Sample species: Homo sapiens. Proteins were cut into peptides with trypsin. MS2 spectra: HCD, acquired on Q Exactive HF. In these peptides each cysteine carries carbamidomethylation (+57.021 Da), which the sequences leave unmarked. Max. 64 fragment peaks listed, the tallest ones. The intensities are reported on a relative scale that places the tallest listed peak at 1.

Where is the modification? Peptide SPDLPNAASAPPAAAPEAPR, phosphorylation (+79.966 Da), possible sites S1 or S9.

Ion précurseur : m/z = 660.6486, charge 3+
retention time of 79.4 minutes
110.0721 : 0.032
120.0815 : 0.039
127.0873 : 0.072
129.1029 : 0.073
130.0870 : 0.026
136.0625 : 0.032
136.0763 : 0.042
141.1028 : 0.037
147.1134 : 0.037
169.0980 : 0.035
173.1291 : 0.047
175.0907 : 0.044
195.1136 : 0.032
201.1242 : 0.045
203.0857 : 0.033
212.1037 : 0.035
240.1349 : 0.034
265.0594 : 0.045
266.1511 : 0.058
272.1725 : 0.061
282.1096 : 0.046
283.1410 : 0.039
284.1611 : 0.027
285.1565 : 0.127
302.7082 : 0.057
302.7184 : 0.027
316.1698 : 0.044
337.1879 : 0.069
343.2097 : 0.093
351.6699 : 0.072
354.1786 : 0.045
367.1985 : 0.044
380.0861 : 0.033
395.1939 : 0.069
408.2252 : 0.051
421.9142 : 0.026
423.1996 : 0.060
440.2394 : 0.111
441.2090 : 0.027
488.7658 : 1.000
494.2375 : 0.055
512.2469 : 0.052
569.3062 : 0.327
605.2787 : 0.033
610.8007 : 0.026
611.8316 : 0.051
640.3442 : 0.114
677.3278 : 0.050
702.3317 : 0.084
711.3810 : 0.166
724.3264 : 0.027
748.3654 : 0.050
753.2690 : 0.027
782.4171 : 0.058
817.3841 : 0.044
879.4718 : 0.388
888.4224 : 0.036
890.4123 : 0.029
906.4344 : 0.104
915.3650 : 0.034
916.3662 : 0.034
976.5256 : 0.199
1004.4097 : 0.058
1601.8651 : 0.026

The evidence from b2 at 265.0594 and b3 at 380.0861 fits S1 and not S9. The site of modification is S1; the peptide is S(ph)PDLPNAASAPPAAAPEAPR.

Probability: 99%
Ions assigned:
int. AP-CO	141.10
int. AP	169.10
int. PP	195.11
int. PN	212.10
int. PAA	240.13
b2	265.06
int. APP	266.15
y2	272.17
b3-H3PO4	282.11
int. PNA	283.14
y5^2+	285.16
int. APPA	337.19
y3	343.21
int. PNAA	354.18
b3	380.09
b4-H3PO4	395.19
int. PPAAA	408.23
y9^2+	440.24
int. PNAAS	441.21
y10^2+	488.77
int. PNAASA	512.25
y5	569.31
y6	640.34
b7-H3PO4	677.33
y7	711.38
b8-H3PO4	748.37
y8	782.42
y9	879.47
b10-H3PO4	906.43
b9-H2O	915.37
b9-H2O isotope	916.37
y10	976.53
b10	1004.41